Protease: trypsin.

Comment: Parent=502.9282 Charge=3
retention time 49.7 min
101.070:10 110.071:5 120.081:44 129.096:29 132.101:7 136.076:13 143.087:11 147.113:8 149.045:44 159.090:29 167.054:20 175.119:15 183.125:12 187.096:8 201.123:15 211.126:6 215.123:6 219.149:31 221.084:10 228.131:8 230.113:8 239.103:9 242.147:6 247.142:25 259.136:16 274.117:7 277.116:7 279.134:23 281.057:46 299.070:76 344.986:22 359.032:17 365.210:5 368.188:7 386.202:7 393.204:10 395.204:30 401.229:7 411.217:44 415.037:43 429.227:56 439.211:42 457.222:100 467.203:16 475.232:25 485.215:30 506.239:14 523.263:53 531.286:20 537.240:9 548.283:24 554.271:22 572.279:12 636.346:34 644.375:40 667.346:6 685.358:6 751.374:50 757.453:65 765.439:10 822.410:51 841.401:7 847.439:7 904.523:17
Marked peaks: 175.119 (y1 +R) | 395.204 (y3 +YG) | 523.263 (y4 +Q) | 636.346 (y5 +I) | 751.374 (y6 +D) | 822.410 (y7 +A) | 228.131 (b2 +QV) | 386.202 (b4 +AS) | 572.279 (b5 +W) | 506.239 (y4-NH3) | 368.188 (b4-H2O) | 554.271 (b5-H2O) | 101.070 (a1) | 136.076 (imm(Y)) | 159.090 (imm(W))
Candidate sequences:
#1 QVASWIADIQYGR [99%]
Mods: none | Molecular formula: C68H103N19O20 | Theoretical neutral mass: 1505.7627 Da | Mass error: +0.1 ppm | Backbone bonds with an ion: 9 of 12 | Measured neutral mass: 1505.763 Da | Residues whose order the peaks leave open: Q1-V2, A3-S4, Y11-G12